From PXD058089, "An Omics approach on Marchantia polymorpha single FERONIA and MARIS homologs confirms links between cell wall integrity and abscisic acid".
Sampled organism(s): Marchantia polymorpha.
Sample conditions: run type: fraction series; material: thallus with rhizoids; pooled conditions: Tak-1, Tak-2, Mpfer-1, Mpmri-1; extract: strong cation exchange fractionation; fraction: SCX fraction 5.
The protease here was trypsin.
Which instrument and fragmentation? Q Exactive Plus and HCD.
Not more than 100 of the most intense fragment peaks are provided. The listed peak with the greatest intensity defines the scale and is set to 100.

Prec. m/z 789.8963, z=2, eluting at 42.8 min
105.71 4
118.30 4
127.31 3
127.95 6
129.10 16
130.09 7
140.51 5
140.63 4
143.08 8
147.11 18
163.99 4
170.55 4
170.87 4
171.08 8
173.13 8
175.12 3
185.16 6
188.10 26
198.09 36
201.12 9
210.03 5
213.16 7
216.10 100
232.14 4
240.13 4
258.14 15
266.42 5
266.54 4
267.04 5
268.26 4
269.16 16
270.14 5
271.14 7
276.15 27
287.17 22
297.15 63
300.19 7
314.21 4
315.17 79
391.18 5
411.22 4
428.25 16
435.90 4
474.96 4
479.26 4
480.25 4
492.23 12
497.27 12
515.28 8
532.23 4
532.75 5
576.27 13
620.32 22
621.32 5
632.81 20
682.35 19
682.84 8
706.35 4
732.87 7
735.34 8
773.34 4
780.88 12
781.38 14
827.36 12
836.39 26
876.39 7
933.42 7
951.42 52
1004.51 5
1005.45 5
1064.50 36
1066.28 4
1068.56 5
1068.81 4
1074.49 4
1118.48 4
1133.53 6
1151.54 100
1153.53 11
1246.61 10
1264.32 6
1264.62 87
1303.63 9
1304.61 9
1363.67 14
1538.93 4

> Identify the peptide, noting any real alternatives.
  NTVLSIDTDKTDEK, confident

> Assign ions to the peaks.
  129.10 y1-H2O
  130.09 y1-NH3
  147.11 y1
  173.13 internal TV-CO
  185.16 internal VL-CO
  188.10 a2
  198.09 b2-H2O
  201.12 internal TV
  213.16 internal VL
  216.10 b2
  258.14 y2-H2O
  276.15 y2
  287.17 a3
  297.15 b3-H2O
  300.19 internal VLS
  315.17 b3
  391.18 y3
  411.22 b4-NH3
  428.25 b4
  492.23 y4
  497.27 b5-H2O
  515.28 b5
  532.75 y9++
  576.27 y10++
  620.32 y5
  632.81 y11++
  682.35 y12++
  732.87 y13++
  735.34 y6
  780.88 precursor-H2O++
  781.38 precursor-NH3++
  836.39 y7
  933.42 y8-H2O
  951.42 y8
  1064.50 y9
  1133.53 y10-H2O
  1151.54 y10
  1246.61 y11-H2O
  1264.62 y11
  1303.63 b12

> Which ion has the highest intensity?
Peak m/z 1151.54 -> y10: the last 10 residues (SIDTDKTDEK), charge 1+.

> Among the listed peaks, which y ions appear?
y1, y2, y3, y4, y5, y6, y7, y8, y9, y10, y11, y12 and y13.

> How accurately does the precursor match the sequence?
The m/z calculates to 789.8965, so the error is -0.3 ppm.

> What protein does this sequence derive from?
Uncharacterized protein (AXG93_4542s1010, A0A176W0I5), residues 527 to 540 (other genes whose proteins hold it: 1).